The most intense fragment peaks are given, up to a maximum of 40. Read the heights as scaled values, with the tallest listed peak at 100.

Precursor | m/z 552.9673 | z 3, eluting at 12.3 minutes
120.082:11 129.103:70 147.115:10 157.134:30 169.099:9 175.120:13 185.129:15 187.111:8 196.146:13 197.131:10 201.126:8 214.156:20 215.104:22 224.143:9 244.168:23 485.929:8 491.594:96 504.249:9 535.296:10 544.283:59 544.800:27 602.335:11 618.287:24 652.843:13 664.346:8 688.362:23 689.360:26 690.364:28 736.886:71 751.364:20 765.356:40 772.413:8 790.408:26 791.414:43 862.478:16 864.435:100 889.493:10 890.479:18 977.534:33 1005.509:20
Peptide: LAPAEQAKELEDSKK
Estimated probability: 0.90
Formula: C71H121N19O26
Mass error: +4.3 ppm
Cleavages seen: 5 of 14
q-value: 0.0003
Measured neutral mass: 1655.880 Da
Annotation: 129.10 [y1-H2O]; 147.12 [y1]; 157.13 [a2]; 185.13 [b2]; 491.59 [y13^3]; 652.84 [y11^2]; 664.35 [b7-NH3]; 688.36 [y12^2]; 736.89 [y13^2]; 772.41 [y14^2]
Looks chimeric with: QIVFNEEAR/2 at m/z 553.29, with 175.12 [y1]; 504.25 [y4]; 602.34 [b5]; 618.29 [y5]; 765.36 [y6]

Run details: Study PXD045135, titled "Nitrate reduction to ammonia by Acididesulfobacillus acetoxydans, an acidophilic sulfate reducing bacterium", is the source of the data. organism=Acididesulfobacillus acetoxydans. The sample: strain: DSM 29876; material: cells; medium: anoxic basal medium with glycerol and yeast extract; time: mid-exponential phase; treatment: sulfate as electron acceptor (20 mM sulfate). The digesting enzyme was trypsin. Fragmentation was carried out by HCD, with Orbitrap Exploris 480 as the instrument.